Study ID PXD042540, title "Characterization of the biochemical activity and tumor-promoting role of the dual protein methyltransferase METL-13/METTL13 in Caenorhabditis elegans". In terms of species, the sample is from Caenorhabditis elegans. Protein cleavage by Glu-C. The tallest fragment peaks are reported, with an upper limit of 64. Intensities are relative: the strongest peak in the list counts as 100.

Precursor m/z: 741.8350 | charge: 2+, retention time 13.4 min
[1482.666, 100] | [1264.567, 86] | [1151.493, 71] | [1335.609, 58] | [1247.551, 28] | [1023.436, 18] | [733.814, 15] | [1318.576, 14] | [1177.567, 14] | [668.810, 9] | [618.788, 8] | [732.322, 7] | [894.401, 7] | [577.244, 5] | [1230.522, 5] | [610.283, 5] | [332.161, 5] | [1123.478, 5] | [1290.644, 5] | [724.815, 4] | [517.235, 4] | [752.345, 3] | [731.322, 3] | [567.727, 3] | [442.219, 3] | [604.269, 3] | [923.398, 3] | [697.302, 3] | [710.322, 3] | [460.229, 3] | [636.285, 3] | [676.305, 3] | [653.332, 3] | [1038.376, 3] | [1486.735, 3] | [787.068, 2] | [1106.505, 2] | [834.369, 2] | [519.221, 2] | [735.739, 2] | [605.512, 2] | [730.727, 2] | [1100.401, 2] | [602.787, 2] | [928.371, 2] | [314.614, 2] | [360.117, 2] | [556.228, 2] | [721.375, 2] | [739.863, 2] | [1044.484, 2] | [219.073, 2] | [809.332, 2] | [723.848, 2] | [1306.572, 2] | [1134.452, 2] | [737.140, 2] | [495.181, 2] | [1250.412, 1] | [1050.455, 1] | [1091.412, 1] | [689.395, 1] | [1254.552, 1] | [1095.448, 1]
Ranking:
1) NNMRSQYEQLAE - 0.99
Bond coverage: 6 of 11
Protein: Keratin, type I cytoskeletal 10 (KRT10, P13645)
Location: 319-330
Protein's organism: Homo sapiens
Precursor neutral mass: 1481.655 Da
Specificity: one end was not made by the enzyme
Residues whose order the peaks leave open: N1-Q6
Peak labels: 567.727 b9-NH3++, 618.788 y10-H2O++, 676.305 y11-NH3++, 731.322 b6+, 752.345 y6+, 894.401 b7+, 1023.436 b8+, 1106.505 y9-NH3+, 1134.452 b9-NH3+, 1151.493 b9+, 1247.551 b10-NH3+, 1264.567 b10+, 1318.576 b11-NH3+, 1335.609 b11+, 1482.666 precursor+